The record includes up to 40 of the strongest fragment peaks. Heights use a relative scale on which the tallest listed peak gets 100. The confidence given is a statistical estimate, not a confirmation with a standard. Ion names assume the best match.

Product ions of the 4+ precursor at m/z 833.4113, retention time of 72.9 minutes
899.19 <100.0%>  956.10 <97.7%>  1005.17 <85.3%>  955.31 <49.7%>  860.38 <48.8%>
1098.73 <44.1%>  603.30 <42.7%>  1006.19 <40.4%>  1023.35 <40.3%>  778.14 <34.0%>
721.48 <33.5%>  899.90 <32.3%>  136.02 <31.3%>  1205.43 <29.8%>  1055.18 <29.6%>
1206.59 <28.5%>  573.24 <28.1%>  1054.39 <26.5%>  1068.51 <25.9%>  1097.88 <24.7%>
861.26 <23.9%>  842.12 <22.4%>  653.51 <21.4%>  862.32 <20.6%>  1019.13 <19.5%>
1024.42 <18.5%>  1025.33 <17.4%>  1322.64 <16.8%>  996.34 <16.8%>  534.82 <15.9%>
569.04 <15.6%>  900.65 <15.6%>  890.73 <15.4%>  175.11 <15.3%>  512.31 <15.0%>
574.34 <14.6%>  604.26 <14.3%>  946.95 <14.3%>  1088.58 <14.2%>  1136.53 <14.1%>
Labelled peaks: 175.11 y1 +R | 573.24 y5 | 1068.51 y9 | 534.82 y9^2+ | 842.12 y14^2+ | 899.19 y15^2+ +N | 955.31 y16^2+ +L | 1005.17 y17^2+ +V | 1054.39 y18^2+ +V | 1097.88 y19^2+ +S | 860.38 b7 | 1023.35 b8 +Y | 512.31 b8^2+ | 1136.53 b9 +L | 569.04 b9^2+ | 1322.64 b11 +SV | 1205.43 b10-18 | 996.34 y17-18^2+ or y17-17^2+ | 136.02 immonium Y | 861.26 b7 M+1 | 1024.42 b8 M+1 | 1206.59 b10-18 M+1
Candidate sequences:
1. RMPC(cam)AEDYLSVVLNQ(deam)LC(cam)VLHEKTPVSDR | outside chance
2. RMPC(cam)AEDYLSVVLN(deam)QLC(cam)VLHEKTPVSDR | outside chance
Observed mass: 3329.616 Da

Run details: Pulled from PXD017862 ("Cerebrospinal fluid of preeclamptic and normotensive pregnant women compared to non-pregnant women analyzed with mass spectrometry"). Taxonomy: Homo sapiens. Experimental condition: material: cerebrospinal fluid; clinical group: non-pregnant. Proteins were proteolysed with trypsin. These are HCD spectra acquired on Orbitrap Fusion Lumos. Fragment tolerance: 0.5 m/z.